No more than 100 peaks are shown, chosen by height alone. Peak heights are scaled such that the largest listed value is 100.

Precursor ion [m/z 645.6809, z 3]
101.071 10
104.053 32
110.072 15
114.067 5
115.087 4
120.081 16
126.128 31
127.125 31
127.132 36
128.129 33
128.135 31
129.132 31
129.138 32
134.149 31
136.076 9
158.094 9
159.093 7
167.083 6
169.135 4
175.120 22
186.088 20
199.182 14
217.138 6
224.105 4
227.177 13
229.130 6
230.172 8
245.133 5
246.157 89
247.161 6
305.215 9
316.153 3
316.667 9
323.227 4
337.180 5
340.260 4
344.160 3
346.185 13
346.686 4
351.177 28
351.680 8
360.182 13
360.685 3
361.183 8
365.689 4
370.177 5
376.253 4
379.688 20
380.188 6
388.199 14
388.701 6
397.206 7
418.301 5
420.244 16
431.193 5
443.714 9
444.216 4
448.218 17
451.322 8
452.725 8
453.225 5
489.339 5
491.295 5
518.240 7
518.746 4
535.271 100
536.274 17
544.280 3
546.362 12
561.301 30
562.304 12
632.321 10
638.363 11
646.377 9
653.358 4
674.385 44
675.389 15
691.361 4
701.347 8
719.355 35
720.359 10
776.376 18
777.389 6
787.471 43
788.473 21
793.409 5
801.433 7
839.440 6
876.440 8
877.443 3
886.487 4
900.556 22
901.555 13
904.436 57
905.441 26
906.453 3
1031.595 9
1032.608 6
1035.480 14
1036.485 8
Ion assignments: 175.120 is y_1 +R | 246.157 is y_2 +A | 448.218 is y_4 +SD | 561.301 is y_5 +L | 674.385 is y_6 +L | 787.471 is y_7 +L | 900.556 is y_8 +L | 1031.595 is y_9 +M | 420.244 is b_1 +[+304.2071]-D | 535.271 is b_2 +D | 632.321 is b_3 +P | 719.355 is b_4 +S | 776.376 is b_5 +G | 904.436 is b_6 +Q | 1035.480 is b_7 +M | 158.094 is y_1-NH3 | 229.130 is y_2-NH3 | 344.160 is y_3-NH3 | 431.193 is y_4-NH3 | 544.280 is y_5-NH3 | 701.347 is b_4-H2O | 691.361 is a_4 | 876.440 is a_6 | 186.088 is int GQ | 199.182 is int LL-CO | 217.138 is int ML-CO | 227.177 is int LL | 245.133 is int ML | 316.153 is int LSD | 340.260 is int LLL | 370.177 is int PSGQ | 101.071 is imm(Q) | 104.053 is imm(M) | 305.215 is cleaved tag | 126.128 is reporter | 127.125 is reporter | 127.132 is reporter | 128.129 is reporter | 128.135 is reporter | 129.132 is reporter | 129.138 is reporter | 134.149 is reporter | 247.161 is y_2 isotope | 536.274 is b_2 isotope | 562.304 is y_5 isotope | 675.389 is y_6 isotope | 720.359 is b_4 isotope | 788.473 is y_7 isotope | 877.443 is a_6 isotope | 901.555 is y_8 isotope | 905.441 is b_6 isotope | 1036.485 is b_7 isotope
Candidate sequences:
1. [+304.2071]-DDPSGQMLLLLSDAR - 99%
Molecular formula: C76[13C]7H140N20[15N]2O28S; Theoretical neutral mass: 1934.0104 Da; Backbone bonds with an ion: 13 of 14; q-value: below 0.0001; Protein match: Plectin (Plec, Q9QXS1); Species: Mus musculus; Order not shown by the fragments: S12-D13

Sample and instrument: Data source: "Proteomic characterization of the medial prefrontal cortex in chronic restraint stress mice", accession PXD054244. Material from Mus musculus was analysed. Recorded for this sample: material: medial prefrontal cortex. The digest was prepared with trypsin. Instrument of acquisition: Orbitrap Fusion Lumos.